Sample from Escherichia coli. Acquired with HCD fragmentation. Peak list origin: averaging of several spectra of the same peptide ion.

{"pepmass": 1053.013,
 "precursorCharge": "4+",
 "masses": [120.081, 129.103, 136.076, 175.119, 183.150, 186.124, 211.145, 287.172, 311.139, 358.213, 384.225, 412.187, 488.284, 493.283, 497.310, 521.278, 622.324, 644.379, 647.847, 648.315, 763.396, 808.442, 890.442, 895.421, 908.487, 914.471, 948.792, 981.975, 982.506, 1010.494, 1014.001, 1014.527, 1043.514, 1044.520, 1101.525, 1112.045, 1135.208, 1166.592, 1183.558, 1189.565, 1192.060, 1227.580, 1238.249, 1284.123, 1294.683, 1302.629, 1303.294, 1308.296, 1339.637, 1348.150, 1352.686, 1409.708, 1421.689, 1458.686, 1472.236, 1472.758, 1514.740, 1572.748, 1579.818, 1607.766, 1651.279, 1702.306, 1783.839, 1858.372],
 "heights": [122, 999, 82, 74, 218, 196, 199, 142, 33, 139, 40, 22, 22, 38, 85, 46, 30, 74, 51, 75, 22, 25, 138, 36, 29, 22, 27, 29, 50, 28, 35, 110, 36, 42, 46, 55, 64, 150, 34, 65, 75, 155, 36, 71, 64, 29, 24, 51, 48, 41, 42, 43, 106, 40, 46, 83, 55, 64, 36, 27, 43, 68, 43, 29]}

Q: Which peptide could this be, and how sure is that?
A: TGKPIFYTSADSVFQIAC[+57.0215]HEETFGLDKLYELC[+57.0215]EIAR (0.99)

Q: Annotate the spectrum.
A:
120.081 → imm F
136.076 → imm Y
175.119 → y1
183.150 → PI-CO internal
186.124 → GK internal
211.145 → PI internal
287.172 → b3
311.139 → FY internal
358.213 → PIF internal
384.225 → b4
412.187 → FYT internal
488.284 → y4
497.310 → b5
521.278 → PIFY internal
622.324 → PIFYT internal
644.379 → b6
647.847 → y10(2+)
648.315 → y5
890.442 → y7
908.487 → b8
914.471 → y15(2+)
1043.514 → y17(2+)
1112.045 → y18(2+)
1166.592 → y9
1192.060 → y19(2+)
1227.580 → y20(2+)
1238.249 → y31(3+)
1284.123 → y21(2+)
1294.683 → y10
1308.296 → y33(3+)
1339.637 → y22-NH3(2+)
1348.150 → y22(2+)
1409.708 → y11
1421.689 → y23(2+)
1579.818 → y13
1607.766 → y27(2+)
1651.279 → y28(2+)

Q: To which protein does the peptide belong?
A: Phosphopentomutase (deoB, P0A6K6), residues 163 to 198.

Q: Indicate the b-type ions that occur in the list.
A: b3, b4, b5, b6 and b8.

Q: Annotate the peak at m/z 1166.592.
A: It is y9 at m/z 1166.592: the last 9 residues (LYELCEIAR), charge 1+.